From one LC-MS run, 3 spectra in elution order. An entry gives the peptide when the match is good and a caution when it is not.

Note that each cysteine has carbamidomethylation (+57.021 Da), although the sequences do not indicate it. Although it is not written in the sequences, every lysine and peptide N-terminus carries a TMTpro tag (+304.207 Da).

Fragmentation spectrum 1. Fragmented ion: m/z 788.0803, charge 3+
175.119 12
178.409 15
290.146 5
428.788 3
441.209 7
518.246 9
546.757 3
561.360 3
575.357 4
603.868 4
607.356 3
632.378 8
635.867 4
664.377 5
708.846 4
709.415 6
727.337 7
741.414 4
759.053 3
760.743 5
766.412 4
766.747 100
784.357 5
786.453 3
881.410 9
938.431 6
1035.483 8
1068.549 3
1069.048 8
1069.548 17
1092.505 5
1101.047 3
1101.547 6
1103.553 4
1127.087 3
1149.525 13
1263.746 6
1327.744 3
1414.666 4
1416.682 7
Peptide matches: unassigned
Observed mass: 2361.219 Da

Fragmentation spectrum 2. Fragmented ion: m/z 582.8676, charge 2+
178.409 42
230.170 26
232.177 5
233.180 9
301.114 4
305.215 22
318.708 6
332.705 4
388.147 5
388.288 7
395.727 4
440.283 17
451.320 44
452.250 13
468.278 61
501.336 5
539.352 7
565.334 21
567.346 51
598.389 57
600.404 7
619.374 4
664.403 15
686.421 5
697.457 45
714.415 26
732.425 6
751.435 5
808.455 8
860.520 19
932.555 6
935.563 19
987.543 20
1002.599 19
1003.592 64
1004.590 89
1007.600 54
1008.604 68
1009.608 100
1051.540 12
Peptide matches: not identified
Observed mass: 1163.721 Da

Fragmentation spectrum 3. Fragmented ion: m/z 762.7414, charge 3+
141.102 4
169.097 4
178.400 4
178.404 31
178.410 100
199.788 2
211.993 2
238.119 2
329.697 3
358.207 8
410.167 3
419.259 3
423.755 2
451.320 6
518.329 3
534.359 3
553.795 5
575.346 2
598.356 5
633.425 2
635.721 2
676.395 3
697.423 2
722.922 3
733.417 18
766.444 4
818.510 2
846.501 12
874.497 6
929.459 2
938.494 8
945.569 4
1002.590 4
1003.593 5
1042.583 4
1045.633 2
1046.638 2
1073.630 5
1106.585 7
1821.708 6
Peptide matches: no confident match
Observed mass: 2285.202 Da

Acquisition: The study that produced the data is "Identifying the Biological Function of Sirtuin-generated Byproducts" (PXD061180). The biological material was derived from Homo sapiens. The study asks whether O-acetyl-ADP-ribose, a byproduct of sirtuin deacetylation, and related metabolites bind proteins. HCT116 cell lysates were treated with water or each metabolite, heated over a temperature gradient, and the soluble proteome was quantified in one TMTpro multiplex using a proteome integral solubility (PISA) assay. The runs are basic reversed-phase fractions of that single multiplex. The sample: strain: HCT116; material: cell lysate; extract: soluble fraction after 48-58 °C heat gradient; multiplexed treatments: water control, O-acetyl-ADP-ribose, ADP-ribose, nicotinamide, NAD, AMP (1 mM each). Protein digestion was performed with trypsin. Spectra from Orbitrap Fusion Lumos, fragmentation method HCD.